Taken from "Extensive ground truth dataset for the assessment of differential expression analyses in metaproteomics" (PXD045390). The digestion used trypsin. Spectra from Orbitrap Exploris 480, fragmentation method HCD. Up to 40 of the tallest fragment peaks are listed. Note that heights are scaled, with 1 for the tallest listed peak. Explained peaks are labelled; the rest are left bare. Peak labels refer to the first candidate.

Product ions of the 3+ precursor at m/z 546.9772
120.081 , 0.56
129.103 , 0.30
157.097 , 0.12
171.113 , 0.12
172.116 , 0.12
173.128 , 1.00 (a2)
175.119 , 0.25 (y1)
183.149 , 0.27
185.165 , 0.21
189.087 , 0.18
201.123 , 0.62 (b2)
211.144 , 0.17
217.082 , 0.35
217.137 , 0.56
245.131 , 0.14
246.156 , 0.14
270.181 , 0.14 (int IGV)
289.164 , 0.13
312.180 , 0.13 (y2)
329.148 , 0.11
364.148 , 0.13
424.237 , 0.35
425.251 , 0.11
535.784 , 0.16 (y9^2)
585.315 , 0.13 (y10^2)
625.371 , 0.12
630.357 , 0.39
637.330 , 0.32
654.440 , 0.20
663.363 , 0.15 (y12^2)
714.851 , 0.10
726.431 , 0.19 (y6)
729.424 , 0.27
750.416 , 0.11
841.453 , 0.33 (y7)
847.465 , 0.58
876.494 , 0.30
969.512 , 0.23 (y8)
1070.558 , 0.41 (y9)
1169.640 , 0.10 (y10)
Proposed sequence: SLIGVVTQDTSLLHR, probability 99%
Modifications: none
Monoisotopic mass: 1637.9101 Da
Error: -0.2 ppm
Matched intensity: 37%
Neutral mass: 1637.910 Da
Residues the ladder does not order: S1-L2, G4-V5, T10-L13